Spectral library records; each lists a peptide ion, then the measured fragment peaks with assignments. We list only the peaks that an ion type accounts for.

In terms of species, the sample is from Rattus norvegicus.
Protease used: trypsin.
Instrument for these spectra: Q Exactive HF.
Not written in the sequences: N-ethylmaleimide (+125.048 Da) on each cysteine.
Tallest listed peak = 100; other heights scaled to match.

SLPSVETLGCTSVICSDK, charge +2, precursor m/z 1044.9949
m/z: 147.113 Int.: 11 (y1+)
m/z: 157.097 Int.: 11 (PS-CO internal)
m/z: 167.081 Int.: 26 (PS-H2O internal)
m/z: 173.128 Int.: 30 (a2+)
m/z: 185.092 Int.: 35 (PS internal)
m/z: 201.123 Int.: 19 (b2+)
m/z: 229.118 Int.: 16 (VE internal)
m/z: 266.149 Int.: 49 (PSV-H2O internal)
m/z: 284.160 Int.: 22 (PSV internal)
m/z: 349.174 Int.: 15 (y3+)
m/z: 367.196 Int.: 14 (b4-H2O+)
m/z: 385.207 Int.: 10 (b4+)
m/z: 413.202 Int.: 47 (PSVE internal)
m/z: 466.264 Int.: 10 (b5-H2O+)
m/z: 514.250 Int.: 16 (PSVET internal)
m/z: 577.226 Int.: 55 (y4+)
m/z: 627.334 Int.: 8 (PSVETL internal)
m/z: 690.310 Int.: 37 (y5+)
m/z: 789.379 Int.: 10 (y6+)
m/z: 876.410 Int.: 15 (y7+)
m/z: 944.935 Int.: 16 (y16++)
m/z: 977.455 Int.: 17 (y8+)
m/z: 1205.514 Int.: 21 (y9+)
m/z: 1262.537 Int.: 100 (y10+)
m/z: 1375.619 Int.: 33 (y11+)
m/z: 1476.668 Int.: 38 (y12+)
m/z: 1587.694 Int.: 8 (y13-H2O+)
m/z: 1605.712 Int.: 34 (y13+)
m/z: 1704.772 Int.: 9 (y14+)
m/z: 1791.824 Int.: 9 (y15+)
Conf.: firm

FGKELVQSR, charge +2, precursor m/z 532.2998
m/z: 84.045 Int.: 12 (imm E-H2O)
m/z: 84.081 Int.: 100 (imm K-NH3)
m/z: 86.097 Int.: 65 (imm L/I)
m/z: 101.071 Int.: 13 (imm Q)
m/z: 102.055 Int.: 12 (imm E)
m/z: 112.087 Int.: 12 (imm R-NH3)
m/z: 120.081 Int.: 69 (imm F)
m/z: 158.092 Int.: 11 (y1-NH3+)
m/z: 175.119 Int.: 77 (y1+)
m/z: 390.208 Int.: 10 (y3+)
m/z: 430.255 Int.: 18 (y7++)
m/z: 458.764 Int.: 17 (y8++)
m/z: 462.237 Int.: 12 (b4+)
m/z: 489.277 Int.: 31 (y4+)
m/z: 602.363 Int.: 44 (y5+)
m/z: 731.403 Int.: 68 (y6+)
Conf.: firm